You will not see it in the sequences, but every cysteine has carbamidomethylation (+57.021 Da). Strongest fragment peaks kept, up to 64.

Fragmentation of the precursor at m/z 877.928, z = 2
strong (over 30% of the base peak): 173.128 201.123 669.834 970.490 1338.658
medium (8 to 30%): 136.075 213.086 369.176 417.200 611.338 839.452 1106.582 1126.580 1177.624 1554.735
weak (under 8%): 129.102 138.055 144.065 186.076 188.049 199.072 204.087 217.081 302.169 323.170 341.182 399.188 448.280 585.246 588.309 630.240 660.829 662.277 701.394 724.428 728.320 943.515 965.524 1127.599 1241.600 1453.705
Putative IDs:
1) TVTDPDGVMDIYSTLK (near certain, 99%)
Monoisotopic mass: 1753.8444 Da; Backbone bonds with an ion: 10 of 15; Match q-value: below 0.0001; Source protein: Acid phosphatase (NEZAVI_LOCUS8501, A0A9P0MIV9); Position in protein: 182-197; Order not shown by the fragments: T1-V2, G7-V8, S13-K16
Annotation: 448.28 (y4), 611.34 (y5), 724.43 (y6), 839.45 (y7), 970.49 (y8), 1126.58 (y10), 1241.60 (y11), 1338.66 (y12), 669.83 (y12 2+), 1453.71 (y13), 1554.74 (y14), 201.12 (b2), 302.17 (b3), 417.20 (b4), 129.10 (y1-H2O), 660.83 (y12-H2O 2+), 399.19 (b4-H2O), 173.13 (a2), 199.07 (int. TD-H2O), 213.09 (int. DP), 217.08 (int. TD), 369.18 (int. PDGV), 136.08 (imm(Y))
Likely also present: EAFNNAYLELGGLGER (2+, m/z 876.93): 588.31 (y6), 701.39 (y7), 943.52 (y9), 1106.58 (y10), 1177.62 (y11)

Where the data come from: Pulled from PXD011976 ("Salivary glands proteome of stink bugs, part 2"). Organism of origin: Nezara viridula. Sample details: material: salivary glands; sex and stage: mature female; extract: soluble protein extract, trypsin digest. Digestion: trypsin. Acquisition instrument: Q Exactive Plus.